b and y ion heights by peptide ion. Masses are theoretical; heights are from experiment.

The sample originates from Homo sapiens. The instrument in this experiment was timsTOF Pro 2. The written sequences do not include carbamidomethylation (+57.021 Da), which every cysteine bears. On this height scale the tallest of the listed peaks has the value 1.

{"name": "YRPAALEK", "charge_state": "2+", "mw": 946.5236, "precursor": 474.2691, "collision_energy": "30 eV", "moz": [460.277,488.262,531.314,559.299,628.366,672.383,801.425], "y": [0.73,0.56,0.19,0.69,0.52,1.00,0.61], "assignment": ["y4","b4","y5","b5","y6","b6","b7"]}

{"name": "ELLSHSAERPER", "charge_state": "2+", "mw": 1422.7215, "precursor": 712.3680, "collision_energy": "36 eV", "moz": [243.134,401.214,557.315,738.378,844.427,867.421,981.486,1181.602], "y": [0.49,0.95,1.00,0.60,0.68,0.62,0.90,0.39], "assignment": ["b2","y3","y4","b7","y7","b8","y8","y10"]}

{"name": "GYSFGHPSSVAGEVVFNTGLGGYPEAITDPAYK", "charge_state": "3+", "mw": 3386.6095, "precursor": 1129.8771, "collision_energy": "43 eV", "moz": [310.176,381.213,417.182,478.266,512.214,545.751,552.782,574.262,593.293,634.314,638.783,649.273,662.825,688.318,691.335,694.341,737.852,747.877,776.388,807.425,811.386,826.912,833.358,868.407,878.462,883.933,918.931,920.390,947.442,957.468,1003.984,1007.002,1007.504,1019.458,1032.495,1056.536,1061.005,1090.495,1104.557,1121.057,1142.537,1147.517,1149.568,1191.063,1255.585,1267.620,1276.559,1278.137,1291.103,1321.653,1324.642,1347.645,1370.179,1375.628,1381.663,1398.169,1438.709,1455.683,1474.696,1494.747,1539.728,1540.754,1551.769,1621.765,1652.817], "y": [0.14,0.10,0.07,1.00,0.15,0.12,0.33,0.21,0.43,0.32,0.50,0.14,0.15,0.28,0.17,0.50,0.33,0.15,0.19,0.34,0.24,0.07,0.06,0.22,0.27,0.18,0.56,0.08,0.26,0.17,0.38,0.06,0.15,0.19,0.24,0.16,0.19,0.14,0.81,0.09,0.53,0.14,0.09,0.07,0.07,0.17,0.07,0.07,0.07,0.03,0.20,0.08,0.07,0.19,0.29,0.09,0.10,0.10,0.19,0.07,0.14,0.09,0.15,0.11,0.03], "assignment": ["y2","y3","b8++","y4","b5","b11++","y10++","b12++","y5","y11++","b13++","b6","y12++","b14++","y13++","y6","b15++","y14++","y15++","y7","b16++","y16++","b8","b17++","y8","y17++","b18++","b9","b19++","y18++","b20++","y19++","y9","b10","b21++","y20++","b22++","b11","y10","y21++","b23++","b12","y22++","b24++","b25++","y11","b13","y25++","b26++","y26++","y12","b27++","y27++","b14","y13","b28++","y28++","b29++","b15","y14","b31++","y30++","y15","b16","y16"]}

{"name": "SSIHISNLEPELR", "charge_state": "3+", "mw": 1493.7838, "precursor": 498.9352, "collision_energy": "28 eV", "moz": [288.203,370.190,417.246,425.214,426.732,514.298,538.298,625.330,643.341,739.373,756.425,852.457], "y": [0.33,0.36,0.23,0.86,0.33,1.00,0.55,0.27,0.04,0.26,0.20,0.13], "assignment": ["y2","b7++","y3","b4","b8++","y4","b5","b6","y5","b7","y6","b8"]}

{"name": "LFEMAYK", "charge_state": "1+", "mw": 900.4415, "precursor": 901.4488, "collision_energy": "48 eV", "moz": [261.160,310.176,381.213,390.202,512.254,521.243,592.280,641.296,755.343,788.365], "y": [0.91,0.82,0.51,0.30,1.00,0.33,0.28,0.26,0.17,0.14], "assignment": ["b2","y2","y3","b3","y4","b4","b5","y5","b6","y6"]}

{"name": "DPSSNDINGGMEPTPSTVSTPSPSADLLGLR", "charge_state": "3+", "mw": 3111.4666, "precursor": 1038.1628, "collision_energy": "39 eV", "moz": [345.224,563.317,613.841,729.305,843.348,849.457,900.369,948.507,957.391,1028.573,1088.431,1125.626,1217.474,1313.706,1415.574], "y": [0.13,0.48,0.57,1.00,0.29,0.61,0.28,0.24,0.63,0.26,0.66,0.72,0.62,0.27,0.26], "assignment": ["y3","y11++","y12++","b7","b8","y17++","b9","y19++","b10","y10","b11","y11","b12","y13","b14"]}